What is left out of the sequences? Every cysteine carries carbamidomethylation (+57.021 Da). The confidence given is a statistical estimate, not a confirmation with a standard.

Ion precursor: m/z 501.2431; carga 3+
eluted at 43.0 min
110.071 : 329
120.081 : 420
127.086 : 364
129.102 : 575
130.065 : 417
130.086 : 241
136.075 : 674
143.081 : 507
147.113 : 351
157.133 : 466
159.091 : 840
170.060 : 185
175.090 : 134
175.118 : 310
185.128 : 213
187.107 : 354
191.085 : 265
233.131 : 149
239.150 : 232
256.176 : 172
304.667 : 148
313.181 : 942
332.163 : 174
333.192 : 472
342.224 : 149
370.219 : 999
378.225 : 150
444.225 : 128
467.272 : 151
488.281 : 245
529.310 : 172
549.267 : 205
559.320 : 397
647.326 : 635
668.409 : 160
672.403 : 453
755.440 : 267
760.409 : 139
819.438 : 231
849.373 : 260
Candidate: VRNPWGNESEWK
How sure: 99%
Modifications: none
Calculated mass: 1500.7110 Da
Matched intensity: 38%
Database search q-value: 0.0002
Species: Dreissena polymorpha
Neutral mass: 1500.707 Da
Marked peaks:
110.071 : 329 = n/a
120.081 : 420 = b2-NH3^2+
127.086 : 364 = n/a
129.102 : 575 = y1-H2O
130.065 : 417 = n/a
130.086 : 241 = y1-NH3
136.075 : 674 = n/a
143.081 : 507 = n/a
147.113 : 351 = y1
157.133 : 466 = n/a
159.091 : 840 = immonium W
170.060 : 185 = n/a
175.090 : 134 = n/a
175.118 : 310 = n/a
185.128 : 213 = n/a
187.107 : 354 = n/a
191.085 : 265 = n/a
233.131 : 149 = n/a
239.150 : 232 = b2-NH3
256.176 : 172 = b2
304.667 : 148 = n/a
313.181 : 942 = n/a
332.163 : 174 = n/a
333.192 : 472 = y2
342.224 : 149 = a3
370.219 : 999 = b3
378.225 : 150 = n/a
444.225 : 128 = y3-H2O
467.272 : 151 = b4
488.281 : 245 = n/a
529.310 : 172 = n/a
549.267 : 205 = y4
559.320 : 397 = n/a
647.326 : 635 = n/a
668.409 : 160 = n/a
672.403 : 453 = n/a
755.440 : 267 = n/a
760.409 : 139 = n/a
819.438 : 231 = n/a
849.373 : 260 = y7

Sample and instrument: Species sampled: Dreissena polymorpha. The digest was prepared with trypsin. Note that the instrument was Q Exactive.